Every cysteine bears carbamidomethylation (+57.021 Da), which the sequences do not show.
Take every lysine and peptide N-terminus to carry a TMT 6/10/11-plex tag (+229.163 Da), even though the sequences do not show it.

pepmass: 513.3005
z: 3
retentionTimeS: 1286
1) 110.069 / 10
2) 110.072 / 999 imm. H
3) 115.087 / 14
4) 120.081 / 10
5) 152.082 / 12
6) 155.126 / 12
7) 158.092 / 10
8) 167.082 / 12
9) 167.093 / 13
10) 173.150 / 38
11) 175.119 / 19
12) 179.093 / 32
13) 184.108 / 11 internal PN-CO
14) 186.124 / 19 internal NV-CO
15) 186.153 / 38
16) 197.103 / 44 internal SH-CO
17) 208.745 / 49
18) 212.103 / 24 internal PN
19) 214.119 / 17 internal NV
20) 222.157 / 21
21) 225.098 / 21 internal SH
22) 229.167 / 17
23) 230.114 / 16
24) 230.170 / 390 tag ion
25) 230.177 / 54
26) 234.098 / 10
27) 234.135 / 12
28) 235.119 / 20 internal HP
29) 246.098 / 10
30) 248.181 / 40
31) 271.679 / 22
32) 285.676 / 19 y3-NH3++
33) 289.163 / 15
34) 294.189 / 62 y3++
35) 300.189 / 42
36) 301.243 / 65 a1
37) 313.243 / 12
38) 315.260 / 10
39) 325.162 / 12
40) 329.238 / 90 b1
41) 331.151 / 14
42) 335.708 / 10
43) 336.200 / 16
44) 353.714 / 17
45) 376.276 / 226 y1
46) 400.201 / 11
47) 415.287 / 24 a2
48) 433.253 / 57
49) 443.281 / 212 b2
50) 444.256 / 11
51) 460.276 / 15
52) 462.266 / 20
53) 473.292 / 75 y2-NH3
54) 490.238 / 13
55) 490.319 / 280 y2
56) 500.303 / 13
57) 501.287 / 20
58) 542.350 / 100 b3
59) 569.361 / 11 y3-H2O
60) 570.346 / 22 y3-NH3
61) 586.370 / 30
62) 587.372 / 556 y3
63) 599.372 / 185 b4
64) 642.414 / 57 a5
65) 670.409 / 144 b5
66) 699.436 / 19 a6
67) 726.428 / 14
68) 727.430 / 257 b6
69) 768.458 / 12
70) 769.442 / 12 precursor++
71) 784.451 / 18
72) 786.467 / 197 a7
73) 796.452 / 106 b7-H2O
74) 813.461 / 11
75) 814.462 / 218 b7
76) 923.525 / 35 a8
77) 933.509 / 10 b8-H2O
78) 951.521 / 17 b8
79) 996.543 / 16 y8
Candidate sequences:
1) VNVGAGSHPNK (99%)
Modifications: only the fixed ones; Theoretical neutral mass: 1536.8778 Da; Bond coverage: 10 of 10; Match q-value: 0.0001; Measured neutral mass: 1536.880 Da; Residues whose order the peaks leave open: none

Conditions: Sample organism: Homo sapiens. Sample conditions: run type: fraction series; material: cells; fraction: 8. The protein sample was treated with trypsin for digestion. The spectra come from Q Exactive HF, and fragmentation was by HCD.